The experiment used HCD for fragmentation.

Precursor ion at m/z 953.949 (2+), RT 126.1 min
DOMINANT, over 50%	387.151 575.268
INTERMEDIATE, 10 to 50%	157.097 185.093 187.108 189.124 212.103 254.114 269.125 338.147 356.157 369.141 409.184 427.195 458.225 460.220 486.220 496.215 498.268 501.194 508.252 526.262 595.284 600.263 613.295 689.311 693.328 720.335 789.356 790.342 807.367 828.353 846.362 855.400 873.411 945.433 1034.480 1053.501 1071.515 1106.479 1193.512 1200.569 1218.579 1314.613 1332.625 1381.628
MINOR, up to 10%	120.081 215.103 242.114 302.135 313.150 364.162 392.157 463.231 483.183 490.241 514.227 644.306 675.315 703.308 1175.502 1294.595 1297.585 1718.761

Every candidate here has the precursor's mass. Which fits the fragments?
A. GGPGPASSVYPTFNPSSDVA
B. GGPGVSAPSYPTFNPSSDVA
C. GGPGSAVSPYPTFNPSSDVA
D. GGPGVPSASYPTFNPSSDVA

C, which is GGPGSAVSPYPTFNPSSDVA. The number of matched b and y ions is 11 for A, 13 for B, 17 for C and 11 for D.

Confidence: confident
Matched peaks: 120.081 is imm F, 157.097 is internal-SP-CO, 185.093 is internal-SP, 187.108 is internal-VS, 189.124 is y_2, 212.103 is b_3, 215.103 is internal-DV, 242.114 is internal-PGS, 269.125 is b_4, 302.135 is internal-SDV, 313.150 is internal-PGSA, 338.147 is b_5-H2O, 356.157 is b_5, 387.151 is internal-PSSD, 409.184 is b_6-H2O, 427.195 is b_6, 460.220 is internal-PTFN, 486.220 is internal-PSSDV, 498.268 is a_7, 508.252 is b_7-H2O, 526.262 is b_7, 575.268 is y_6, 595.284 is b_8-H2O, 613.295 is b_8, 644.306 is internal-PTFNPS, 689.311 is y_7, 720.335 is internal-PYPTFN, 855.400 is b_10-H2O, 873.411 is b_10, 945.433 is precursor-NH3²⁺, 1034.480 is y_10, 1053.501 is b_12-H2O, 1071.515 is b_12, 1200.569 is b_13-H2O, 1218.579 is b_13, 1294.595 is y_12, 1314.613 is b_14-H2O, 1332.625 is b_14, 1381.628 is y_13, 1718.761 is b_18